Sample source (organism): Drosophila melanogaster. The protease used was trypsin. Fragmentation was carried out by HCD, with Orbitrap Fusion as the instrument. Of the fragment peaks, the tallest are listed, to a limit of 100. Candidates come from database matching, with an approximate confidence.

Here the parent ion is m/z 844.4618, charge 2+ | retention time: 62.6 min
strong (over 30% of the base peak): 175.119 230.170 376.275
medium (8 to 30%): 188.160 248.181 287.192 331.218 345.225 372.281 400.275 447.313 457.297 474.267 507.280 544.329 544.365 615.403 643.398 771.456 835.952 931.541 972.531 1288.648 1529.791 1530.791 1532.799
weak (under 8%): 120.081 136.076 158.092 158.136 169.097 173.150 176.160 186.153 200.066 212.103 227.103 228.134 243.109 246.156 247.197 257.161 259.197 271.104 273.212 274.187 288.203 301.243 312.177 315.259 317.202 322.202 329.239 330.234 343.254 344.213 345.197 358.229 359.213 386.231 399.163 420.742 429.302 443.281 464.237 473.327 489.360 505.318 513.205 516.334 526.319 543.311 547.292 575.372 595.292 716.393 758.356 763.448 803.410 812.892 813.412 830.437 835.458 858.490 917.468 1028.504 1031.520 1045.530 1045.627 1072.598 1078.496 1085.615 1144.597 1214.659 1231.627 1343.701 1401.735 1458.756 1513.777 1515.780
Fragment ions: 230.170: tag ion, 175.119: y1, 287.192: b1, 544.329: b4, 1288.648: y12, 345.225: y3, 972.531: b8, 771.456: b6, 643.398: b5, 372.281: a2, 474.267: y4, 400.275: b2, 615.403: a5, 457.297: b3, 835.952: p-NH3^2+, 1214.659: b10, 835.458: p-H2O^2+, 158.092: y1-NH3, 917.468: y8, 1343.701: b11, 259.197: a1, 1144.597: y10, 1045.530: y9, 858.490: b7, 516.334: a4, 1401.735: y13, 813.412: y7-NH3, 1085.615: b9, 1231.627: y11, 429.302: a3, 716.393: y6, 257.161: y2-NH3, 274.187: y2, 830.437: y7, 1028.504: y9-NH3, 526.319: b4-H2O
Rank 1: (tmt)-GIGSVQSNLEEAVR (prob. 99%)
Mods: a TMT 6/10/11-plex tag on the N-terminus; Formula: C68[13C]4H123N20[15N]O25; Monoisotopic mass: 1686.9104 Da; Precursor error: -0.8 ppm; Matched intensity: 50%; Bond coverage: 13 of 13; Protein: Division abnormally delayed protein (dally, Q24114); Location: 199-212; Organism: Drosophila melanogaster